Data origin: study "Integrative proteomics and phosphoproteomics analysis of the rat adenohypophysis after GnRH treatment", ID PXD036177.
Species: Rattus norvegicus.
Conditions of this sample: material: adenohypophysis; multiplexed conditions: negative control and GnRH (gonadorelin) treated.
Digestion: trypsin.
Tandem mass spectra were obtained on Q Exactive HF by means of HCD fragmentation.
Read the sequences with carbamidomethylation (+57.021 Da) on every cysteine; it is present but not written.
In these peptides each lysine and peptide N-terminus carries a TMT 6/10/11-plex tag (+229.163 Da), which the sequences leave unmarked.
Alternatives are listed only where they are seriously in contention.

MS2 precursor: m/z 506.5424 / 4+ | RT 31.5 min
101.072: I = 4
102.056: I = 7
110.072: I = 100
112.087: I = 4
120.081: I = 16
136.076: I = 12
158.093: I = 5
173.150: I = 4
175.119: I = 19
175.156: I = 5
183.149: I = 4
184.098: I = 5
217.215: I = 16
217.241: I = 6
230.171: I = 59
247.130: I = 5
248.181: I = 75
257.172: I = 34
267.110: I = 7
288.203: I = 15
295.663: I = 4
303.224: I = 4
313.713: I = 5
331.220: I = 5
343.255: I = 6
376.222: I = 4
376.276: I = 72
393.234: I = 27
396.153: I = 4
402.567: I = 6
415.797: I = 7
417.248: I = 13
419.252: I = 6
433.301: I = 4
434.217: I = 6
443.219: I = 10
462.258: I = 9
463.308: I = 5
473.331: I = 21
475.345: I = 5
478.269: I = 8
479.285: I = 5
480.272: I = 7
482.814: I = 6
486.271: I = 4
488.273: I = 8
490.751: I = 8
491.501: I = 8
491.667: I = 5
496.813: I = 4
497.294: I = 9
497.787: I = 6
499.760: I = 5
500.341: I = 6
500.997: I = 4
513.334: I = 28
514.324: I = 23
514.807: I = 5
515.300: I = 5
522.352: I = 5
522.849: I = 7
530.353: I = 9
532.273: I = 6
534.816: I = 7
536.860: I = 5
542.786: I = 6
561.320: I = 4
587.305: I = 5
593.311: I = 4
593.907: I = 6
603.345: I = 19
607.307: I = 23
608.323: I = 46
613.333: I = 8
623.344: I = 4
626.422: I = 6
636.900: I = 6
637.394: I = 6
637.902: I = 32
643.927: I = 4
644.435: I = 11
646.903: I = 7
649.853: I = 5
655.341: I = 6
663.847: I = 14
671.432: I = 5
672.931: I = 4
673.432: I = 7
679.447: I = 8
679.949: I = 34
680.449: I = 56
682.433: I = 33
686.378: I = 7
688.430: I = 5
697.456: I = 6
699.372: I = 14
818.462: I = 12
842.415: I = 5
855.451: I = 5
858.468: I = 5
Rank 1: YSQPLHEEIALHK
Confidence: 99%
Monoisotopic mass: 2022.1304 Da | Mass error: +5.0 ppm | Matched intensity: 44%
Peak annotations: imm(H) at 110.072, y1 at 376.276, cleaved tag at 230.171, b3 at 608.323, y2(2+) at 257.172, y2 at 513.334, b1 at 393.234, b8(2+) at 607.307, y8(2+) at 603.345, b9(2+) at 663.847, b10(2+) at 699.372, b5 at 818.462, imm(Y) at 136.076, b2-H2O at 462.258, b6(2+) at 478.269, y4-H2O at 679.447, imm(E) at 102.056, y7(2+) at 534.816, y8(3+) at 402.567, b9-NH3(2+) at 655.341, y3 at 626.422, y4 at 697.456, b7(2+) at 542.786, y3(2+) at 313.713, y11(3+) at 515.300, imm(Q) at 101.072, HEE internal at 396.153